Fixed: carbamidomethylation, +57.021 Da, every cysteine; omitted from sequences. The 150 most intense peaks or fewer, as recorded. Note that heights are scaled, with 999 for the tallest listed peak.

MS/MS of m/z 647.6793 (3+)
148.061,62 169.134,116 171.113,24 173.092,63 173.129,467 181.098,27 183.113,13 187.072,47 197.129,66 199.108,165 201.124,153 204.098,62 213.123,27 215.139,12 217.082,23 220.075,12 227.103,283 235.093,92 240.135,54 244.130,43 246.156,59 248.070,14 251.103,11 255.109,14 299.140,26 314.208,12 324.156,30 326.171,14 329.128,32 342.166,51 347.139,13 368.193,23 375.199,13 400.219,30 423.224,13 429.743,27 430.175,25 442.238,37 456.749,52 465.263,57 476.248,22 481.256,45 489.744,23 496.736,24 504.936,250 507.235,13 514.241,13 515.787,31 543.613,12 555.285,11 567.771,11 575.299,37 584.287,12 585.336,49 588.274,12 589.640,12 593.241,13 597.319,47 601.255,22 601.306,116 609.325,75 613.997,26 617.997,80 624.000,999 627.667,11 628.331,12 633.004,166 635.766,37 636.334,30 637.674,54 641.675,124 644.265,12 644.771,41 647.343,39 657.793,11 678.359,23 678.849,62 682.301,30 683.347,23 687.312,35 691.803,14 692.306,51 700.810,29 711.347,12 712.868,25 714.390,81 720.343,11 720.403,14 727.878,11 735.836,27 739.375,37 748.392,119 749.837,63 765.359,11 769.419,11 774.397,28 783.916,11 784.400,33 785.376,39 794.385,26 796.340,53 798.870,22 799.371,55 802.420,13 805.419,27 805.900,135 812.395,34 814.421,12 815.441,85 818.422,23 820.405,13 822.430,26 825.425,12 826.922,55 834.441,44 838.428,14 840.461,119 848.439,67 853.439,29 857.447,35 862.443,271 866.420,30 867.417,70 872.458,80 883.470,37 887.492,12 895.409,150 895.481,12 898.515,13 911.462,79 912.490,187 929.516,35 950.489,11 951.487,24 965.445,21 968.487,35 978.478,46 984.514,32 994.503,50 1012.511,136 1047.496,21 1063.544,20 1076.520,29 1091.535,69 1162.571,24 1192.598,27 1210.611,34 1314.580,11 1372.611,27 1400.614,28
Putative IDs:
1. SILDRYYTPTISRERA	0.90
Chemical formula: C85H137N25O27; Calculated monoisotopic mass: 1940.0116 Da; Mass error: +2.3 ppm; Matched intensity: 33%; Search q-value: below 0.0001; Protein match: Proteasome subunit beta type-2 (Psmb2, Q9R1P3); Protein positions: 141-156; Taxon: Mus musculus
Peak labels:
- a2, 173.129
- b2-H2O, 183.113
- b2, 201.124
- y2, 246.156
- b3, 314.208
- y3, 375.199
- y8-NH3 2+, 456.749
- y8 2+, 465.263
- y9 2+, 515.787
- b9 2+, 555.285
- RYYT internal, 584.287
- b5, 585.336
- y10 2+, 597.319
- y5-NH3, 601.306
- precursor-H2O 3+, 641.675
- y11 2+, 678.849
- y6-NH3, 714.390
- a6, 720.403
- b6, 748.392
- b13 2+, 783.916
- y13-NH3 2+, 805.900
- y13 2+, 814.421
- y7-NH3, 815.441
- b14 2+, 848.439
- y14-NH3 2+, 862.443
- a7, 883.470
- b7, 911.462
- y8-NH3, 912.490
- y8, 929.516
- a8, 984.514
- b8-H2O, 994.503
- b8, 1012.511
- b10-H2O, 1192.598
- b10, 1210.611

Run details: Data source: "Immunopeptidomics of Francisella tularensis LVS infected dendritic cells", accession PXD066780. Undigested sample; no protease applied. Mass spectrometer used: Q Exactive.